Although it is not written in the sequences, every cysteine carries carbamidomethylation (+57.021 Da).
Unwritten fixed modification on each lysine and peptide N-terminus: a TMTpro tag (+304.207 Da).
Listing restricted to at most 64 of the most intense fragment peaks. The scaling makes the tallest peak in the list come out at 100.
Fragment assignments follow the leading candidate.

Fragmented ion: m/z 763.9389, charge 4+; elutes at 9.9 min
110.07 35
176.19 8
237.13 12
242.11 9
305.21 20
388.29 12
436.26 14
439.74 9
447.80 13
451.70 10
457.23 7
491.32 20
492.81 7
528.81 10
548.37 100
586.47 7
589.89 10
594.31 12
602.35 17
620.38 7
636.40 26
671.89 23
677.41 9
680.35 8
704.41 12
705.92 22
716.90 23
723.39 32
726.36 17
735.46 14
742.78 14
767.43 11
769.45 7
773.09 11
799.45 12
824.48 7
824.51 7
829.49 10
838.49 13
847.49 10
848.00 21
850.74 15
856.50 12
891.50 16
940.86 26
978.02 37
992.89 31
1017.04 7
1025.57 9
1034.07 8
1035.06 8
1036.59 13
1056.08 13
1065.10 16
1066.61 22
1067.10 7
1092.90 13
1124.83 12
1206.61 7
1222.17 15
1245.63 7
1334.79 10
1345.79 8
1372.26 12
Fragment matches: 110.07 H immonium | 305.21 cleaved tag | 491.32 b3^2 | 636.40 y3 | 677.41 b6^2 | 705.92 b7^2 | 735.46 y4 | 847.49 b10-H2O^2 | 848.00 b10-NH3^2 | 856.50 b10^2 | 1025.57 b14-H2O^2
Proposed peptides:
  MKLPQFGISTPGSDLHVNAK (0.90)
Elemental formula: C119[13C]21H229N29[15N]6O37S | Error: -3.1 ppm | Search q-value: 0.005 | Organism: Homo sapiens | Stretches of unproven order: M1-L3, P4-F6, I8-T10, P11-H16, N18-K20

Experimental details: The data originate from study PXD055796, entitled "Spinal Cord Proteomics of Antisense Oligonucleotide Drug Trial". The sample is from Homo sapiens. The digestion used trypsin. MS2 spectra: HCD, acquired on Orbitrap Astral.